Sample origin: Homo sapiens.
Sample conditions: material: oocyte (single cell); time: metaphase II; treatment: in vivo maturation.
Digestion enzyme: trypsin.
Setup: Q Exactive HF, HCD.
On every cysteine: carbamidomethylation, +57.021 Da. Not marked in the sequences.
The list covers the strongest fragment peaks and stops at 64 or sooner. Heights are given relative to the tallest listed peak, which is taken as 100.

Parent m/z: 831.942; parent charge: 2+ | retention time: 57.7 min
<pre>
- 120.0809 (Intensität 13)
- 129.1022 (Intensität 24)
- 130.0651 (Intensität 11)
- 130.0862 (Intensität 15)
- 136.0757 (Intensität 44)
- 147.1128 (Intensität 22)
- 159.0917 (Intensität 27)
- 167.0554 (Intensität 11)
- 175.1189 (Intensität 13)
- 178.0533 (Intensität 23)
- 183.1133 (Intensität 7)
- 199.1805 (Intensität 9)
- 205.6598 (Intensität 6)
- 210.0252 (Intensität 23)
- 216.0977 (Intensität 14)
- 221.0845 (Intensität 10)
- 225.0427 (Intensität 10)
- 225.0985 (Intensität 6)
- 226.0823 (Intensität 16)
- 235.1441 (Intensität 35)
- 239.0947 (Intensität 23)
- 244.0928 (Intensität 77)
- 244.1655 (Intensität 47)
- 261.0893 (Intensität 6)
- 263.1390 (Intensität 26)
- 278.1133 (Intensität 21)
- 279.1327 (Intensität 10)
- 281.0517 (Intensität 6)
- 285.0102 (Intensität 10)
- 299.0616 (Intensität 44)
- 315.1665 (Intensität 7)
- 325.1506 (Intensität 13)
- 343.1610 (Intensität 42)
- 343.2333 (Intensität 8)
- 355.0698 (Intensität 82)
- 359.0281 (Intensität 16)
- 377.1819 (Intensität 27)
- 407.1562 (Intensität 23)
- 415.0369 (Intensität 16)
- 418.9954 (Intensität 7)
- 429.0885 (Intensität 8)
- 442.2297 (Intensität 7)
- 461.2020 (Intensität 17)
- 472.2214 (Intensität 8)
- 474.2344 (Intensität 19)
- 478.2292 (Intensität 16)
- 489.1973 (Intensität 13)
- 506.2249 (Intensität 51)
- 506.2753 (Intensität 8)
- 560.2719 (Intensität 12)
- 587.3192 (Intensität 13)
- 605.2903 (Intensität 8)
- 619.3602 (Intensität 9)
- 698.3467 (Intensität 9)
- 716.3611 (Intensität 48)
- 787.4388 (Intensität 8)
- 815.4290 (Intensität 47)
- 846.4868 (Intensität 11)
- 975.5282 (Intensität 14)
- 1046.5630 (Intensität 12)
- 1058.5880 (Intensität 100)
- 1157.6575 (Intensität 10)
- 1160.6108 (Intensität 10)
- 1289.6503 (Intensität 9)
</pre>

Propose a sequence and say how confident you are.
VYNEVPTFQLEVPK (99%)

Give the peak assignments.
120.0809 -> imm F | 129.1022 -> y(1)-H2O | 130.0862 -> y(1)-NH3 | 136.0757 -> imm Y | 147.1128 -> y(1) | 235.1441 -> a(2) | 244.1655 -> y(2) | 263.1390 -> b(2) | 325.1506 -> int NEV-H2O | 343.1610 -> int NEV | 343.2333 -> y(3) | 377.1819 -> b(3) | 407.1562 -> int YNE | 474.2344 -> int PTFQ | 478.2292 -> a(4) | 489.1973 -> b(4)-NH3 | 506.2249 -> b(4) | 587.3192 -> int PTFQL | 605.2903 -> b(5) | 716.3611 -> int PTFQLE | 1058.5880 -> y(9) | 1157.6575 -> y(10)

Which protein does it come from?
DnaJ homolog subfamily C member 13 (DNAJC13, O75165), residues 1695 to 1708.